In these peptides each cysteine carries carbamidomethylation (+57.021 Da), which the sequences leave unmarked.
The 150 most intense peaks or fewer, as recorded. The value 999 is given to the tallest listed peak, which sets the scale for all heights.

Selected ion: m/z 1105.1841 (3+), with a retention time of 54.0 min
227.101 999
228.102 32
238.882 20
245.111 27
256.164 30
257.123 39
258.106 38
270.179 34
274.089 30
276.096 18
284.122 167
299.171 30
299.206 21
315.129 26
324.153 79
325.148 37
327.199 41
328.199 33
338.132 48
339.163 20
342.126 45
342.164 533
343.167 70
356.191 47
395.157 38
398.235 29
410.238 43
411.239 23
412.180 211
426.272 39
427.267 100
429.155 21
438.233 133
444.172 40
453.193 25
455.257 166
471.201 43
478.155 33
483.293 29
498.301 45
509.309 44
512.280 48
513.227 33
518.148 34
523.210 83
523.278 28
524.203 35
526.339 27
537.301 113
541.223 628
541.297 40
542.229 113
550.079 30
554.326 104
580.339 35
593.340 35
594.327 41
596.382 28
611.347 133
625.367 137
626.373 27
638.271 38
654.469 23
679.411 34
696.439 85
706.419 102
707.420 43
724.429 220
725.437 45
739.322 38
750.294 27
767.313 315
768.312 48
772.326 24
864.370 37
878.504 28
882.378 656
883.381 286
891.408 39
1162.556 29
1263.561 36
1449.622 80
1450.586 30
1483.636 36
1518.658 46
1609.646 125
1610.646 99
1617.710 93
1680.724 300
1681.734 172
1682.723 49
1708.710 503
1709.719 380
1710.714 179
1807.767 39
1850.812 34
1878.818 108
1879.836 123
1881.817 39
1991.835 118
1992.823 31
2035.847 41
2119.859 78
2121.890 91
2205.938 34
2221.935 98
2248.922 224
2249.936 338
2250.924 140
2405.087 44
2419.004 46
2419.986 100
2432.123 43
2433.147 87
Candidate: VVAQGVGIPEDSIFTMADRGECVPGEQEPEP
Posterior probability: 0.90
Modifications: only the fixed ones | Molecular formula: C141H221N37O51S2 | Calculated monoisotopic mass: 3312.5279 Da | Explained intensity: 52% | From protein: Protein AMBP (AMBP, P02760) | Protein positions: 167-197 | Protein's organism: Homo sapiens | Neutral mass: 3312.530 Da | Termini: one end was not made by the enzyme
Annotation: 245.11 [y2], 342.16 [y3], 471.20 [y4], 882.38 [y8], 1483.64 [y13], 270.18 [b3], 398.24 [b4], 455.26 [b5], 554.33 [b6], 611.35 [b7], 724.43 [b8], 2432.12 [b23], 227.10 [y2-H2O], 324.15 [y3-H2O], 453.19 [y4-H2O], 767.31 [y7-H2O], 864.37 [y8-H2O], 438.23 [b5-NH3], 537.30 [b6-NH3], 593.34 [b7-H2O], 706.42 [b8-H2O], 696.44 [a8], 257.12 [int(AQG)], 258.11 [int(EQ)], 284.12 [int(PGE)], 299.17 [int(VAQ)], 315.13 [int(GEQ)], 327.20 [int(GVGI)], 342.13 [int(PED)], 343.17 [int(ADR)], 356.19 [int(VAQG)], 412.18 [int(PGEQ)], 429.16 [int(PEDS)], 444.17 [int(GEQE)], 541.22 [int(PGEQE)], 638.27 [int(PGEQEP)], 542.23 [int(PGEQE) iso1], 707.42 [b8-H2O iso1], 725.44 [b8 iso1], 768.31 [y7-H2O iso1], 883.38 [y8 iso1]

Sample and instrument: The sample comes from Homo sapiens. Sample details: material: urine; time: within 72 hours of birth; extract: MStern Blotting tryptic digest. The enzyme used for digestion was trypsin. Fragmentation was carried out by HCD, with Q Exactive as the instrument.